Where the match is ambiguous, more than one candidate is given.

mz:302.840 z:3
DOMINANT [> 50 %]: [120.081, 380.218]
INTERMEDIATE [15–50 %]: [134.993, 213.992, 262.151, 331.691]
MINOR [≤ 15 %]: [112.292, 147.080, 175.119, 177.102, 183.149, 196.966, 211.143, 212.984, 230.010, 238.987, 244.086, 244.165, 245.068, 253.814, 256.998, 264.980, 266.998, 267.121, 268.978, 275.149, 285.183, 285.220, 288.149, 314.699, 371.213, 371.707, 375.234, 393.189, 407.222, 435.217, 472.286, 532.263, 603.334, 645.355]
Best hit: FPLRMSR (very likely, 90%)
Modified residues: none
Share of listed intensity explained: 65%
Protein: 18S rRNA (guanine-N(7))-methyltransferase (BUD23, O43709)
Organism: Homo sapiens
Observed mass: 905.498 Da
Assigned peaks:
- 175.12: y(1)
- 262.15: y(2)
- 393.19: y(3)
- 275.15: y(4)^2+
- 331.69: y(5)^2+
- 380.22: y(6)^2+
- 253.81: y(6)^3+
- 645.36: b(5)
- 532.26: y(4)-NH3
- 371.21: y(6)-H2O^2+
- 371.71: y(6)-NH3^2+
- 183.15: internal PL-CO
- 211.14: internal PL
- 288.15: internal RM
- 120.08: imm F

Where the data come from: The sample was obtained from Homo sapiens. For digestion, trypsin was used. Frag. method: HCD.